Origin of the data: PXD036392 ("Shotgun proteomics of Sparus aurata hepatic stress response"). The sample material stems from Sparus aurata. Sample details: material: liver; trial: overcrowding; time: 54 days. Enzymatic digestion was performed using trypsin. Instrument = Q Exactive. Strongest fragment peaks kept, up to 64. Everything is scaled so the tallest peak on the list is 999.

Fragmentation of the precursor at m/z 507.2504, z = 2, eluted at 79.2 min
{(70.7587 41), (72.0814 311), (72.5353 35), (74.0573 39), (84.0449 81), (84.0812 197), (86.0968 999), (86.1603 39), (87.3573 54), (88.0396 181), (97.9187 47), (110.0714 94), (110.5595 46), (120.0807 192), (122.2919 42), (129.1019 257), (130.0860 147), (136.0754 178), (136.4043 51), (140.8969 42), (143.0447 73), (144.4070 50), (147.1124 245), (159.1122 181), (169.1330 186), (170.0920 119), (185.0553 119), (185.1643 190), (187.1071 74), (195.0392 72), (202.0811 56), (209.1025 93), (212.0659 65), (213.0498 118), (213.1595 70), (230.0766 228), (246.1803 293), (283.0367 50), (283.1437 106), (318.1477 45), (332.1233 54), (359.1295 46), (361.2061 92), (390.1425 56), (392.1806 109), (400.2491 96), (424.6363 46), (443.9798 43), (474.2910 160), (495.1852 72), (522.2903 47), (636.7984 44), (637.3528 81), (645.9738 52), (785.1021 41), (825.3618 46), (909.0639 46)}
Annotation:
  147.1124 y1 +K
  246.1803 y2 +V
  361.2061 y3 +D
  474.2910 y4 +L
  637.3528 y5 +Y
  230.0766 b2 +DN
  129.1019 y1-H2O
  130.0860 y1-NH3
  212.0659 b2-H2O
  213.0498 b2-NH3
  359.1295 b3-H2O
  88.0396 a1
  202.0811 a2
  392.1806 YLD internal
  72.0814 Imm-V
  84.0812 Imm-K-NH3
  86.0968 Imm-L/I
  120.0807 Imm-F
  136.0754 Imm-Y
Leading candidate: DNFYLDVK
Reliability: firm
Modifications: none | Formula: C47H68N10O15 | Calculated mass: 1012.4866 Da | Error: -0.3 ppm | Intensity explained: 60% | Protein's organism: Sparus aurata